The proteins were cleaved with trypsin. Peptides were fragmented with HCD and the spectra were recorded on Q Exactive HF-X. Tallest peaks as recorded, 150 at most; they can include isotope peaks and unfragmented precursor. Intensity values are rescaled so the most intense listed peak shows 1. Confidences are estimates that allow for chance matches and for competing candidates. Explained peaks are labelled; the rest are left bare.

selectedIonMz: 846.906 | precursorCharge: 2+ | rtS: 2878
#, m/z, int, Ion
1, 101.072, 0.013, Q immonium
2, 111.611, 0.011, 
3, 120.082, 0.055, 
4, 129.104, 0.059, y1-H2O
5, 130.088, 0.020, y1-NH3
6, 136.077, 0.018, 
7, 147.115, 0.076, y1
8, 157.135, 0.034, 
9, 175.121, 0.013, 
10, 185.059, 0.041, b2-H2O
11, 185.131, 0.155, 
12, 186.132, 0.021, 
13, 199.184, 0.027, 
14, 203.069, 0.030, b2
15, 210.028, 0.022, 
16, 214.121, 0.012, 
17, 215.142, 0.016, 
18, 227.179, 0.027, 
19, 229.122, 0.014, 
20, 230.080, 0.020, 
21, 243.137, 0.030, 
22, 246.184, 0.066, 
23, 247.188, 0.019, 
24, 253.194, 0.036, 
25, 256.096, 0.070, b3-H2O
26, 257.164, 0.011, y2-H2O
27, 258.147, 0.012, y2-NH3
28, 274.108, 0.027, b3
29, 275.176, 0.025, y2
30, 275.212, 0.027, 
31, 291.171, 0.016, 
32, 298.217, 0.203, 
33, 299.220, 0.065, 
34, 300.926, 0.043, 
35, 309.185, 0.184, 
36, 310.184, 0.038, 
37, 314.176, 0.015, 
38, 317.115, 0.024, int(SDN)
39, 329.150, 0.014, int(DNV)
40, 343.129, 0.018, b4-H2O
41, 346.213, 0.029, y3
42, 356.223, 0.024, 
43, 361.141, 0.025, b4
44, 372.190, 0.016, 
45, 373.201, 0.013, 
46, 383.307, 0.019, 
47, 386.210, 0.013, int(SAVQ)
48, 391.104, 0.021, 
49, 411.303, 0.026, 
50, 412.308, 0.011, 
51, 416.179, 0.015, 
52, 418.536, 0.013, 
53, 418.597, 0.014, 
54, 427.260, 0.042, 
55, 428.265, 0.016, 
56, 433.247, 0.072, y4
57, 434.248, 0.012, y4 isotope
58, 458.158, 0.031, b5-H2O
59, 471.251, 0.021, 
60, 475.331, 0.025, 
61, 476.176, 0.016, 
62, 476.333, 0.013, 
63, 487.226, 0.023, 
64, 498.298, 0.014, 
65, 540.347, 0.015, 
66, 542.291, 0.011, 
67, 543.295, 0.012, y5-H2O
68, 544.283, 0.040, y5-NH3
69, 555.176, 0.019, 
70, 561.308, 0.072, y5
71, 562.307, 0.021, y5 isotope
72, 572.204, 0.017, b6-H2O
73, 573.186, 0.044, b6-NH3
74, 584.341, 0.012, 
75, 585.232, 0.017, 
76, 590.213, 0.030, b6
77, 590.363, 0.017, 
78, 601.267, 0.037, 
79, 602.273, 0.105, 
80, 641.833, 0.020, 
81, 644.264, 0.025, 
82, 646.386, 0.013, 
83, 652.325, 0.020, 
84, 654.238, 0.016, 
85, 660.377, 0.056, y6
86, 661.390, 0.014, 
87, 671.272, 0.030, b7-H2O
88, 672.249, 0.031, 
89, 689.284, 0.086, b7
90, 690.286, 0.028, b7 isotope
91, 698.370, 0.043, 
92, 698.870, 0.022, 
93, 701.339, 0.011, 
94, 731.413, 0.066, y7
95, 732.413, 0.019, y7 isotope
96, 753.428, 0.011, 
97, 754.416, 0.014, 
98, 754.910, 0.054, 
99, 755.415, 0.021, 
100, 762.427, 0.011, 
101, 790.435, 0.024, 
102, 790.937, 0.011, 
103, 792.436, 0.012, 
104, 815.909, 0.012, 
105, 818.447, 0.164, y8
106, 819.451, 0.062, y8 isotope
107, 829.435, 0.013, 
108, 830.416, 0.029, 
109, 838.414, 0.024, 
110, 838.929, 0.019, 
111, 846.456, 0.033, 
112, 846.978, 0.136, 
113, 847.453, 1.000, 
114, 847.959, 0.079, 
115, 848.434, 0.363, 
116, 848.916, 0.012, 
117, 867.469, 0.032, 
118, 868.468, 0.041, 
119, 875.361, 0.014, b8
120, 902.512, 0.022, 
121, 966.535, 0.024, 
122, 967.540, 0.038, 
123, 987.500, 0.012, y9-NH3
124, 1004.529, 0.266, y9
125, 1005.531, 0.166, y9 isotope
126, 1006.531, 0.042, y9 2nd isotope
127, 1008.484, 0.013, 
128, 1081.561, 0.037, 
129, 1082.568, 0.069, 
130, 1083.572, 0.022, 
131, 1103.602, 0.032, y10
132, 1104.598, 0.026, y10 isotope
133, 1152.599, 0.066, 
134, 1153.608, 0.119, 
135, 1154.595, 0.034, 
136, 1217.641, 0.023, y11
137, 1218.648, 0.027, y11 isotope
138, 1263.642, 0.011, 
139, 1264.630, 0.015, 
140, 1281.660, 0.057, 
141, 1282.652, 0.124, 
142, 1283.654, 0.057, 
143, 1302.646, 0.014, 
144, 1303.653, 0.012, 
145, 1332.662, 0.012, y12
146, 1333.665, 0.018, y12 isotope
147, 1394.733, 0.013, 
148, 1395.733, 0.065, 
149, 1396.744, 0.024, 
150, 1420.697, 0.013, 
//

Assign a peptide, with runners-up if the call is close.
DSASDNVWSAVQSAQK, probability 0.99
Another precursor seems to contribute: LALLEADVNYDTVKK, charge 2, m/z 846.48; its peaks: 185.131 b2; 275.212 y2; 298.217 b3; 411.303 b4; 475.331 y4; 540.347 b5; 590.363 y5; 753.428 y6; 867.469 y7; 966.535 y8; 1081.561 y9; 1152.599 y10; 1394.733 y12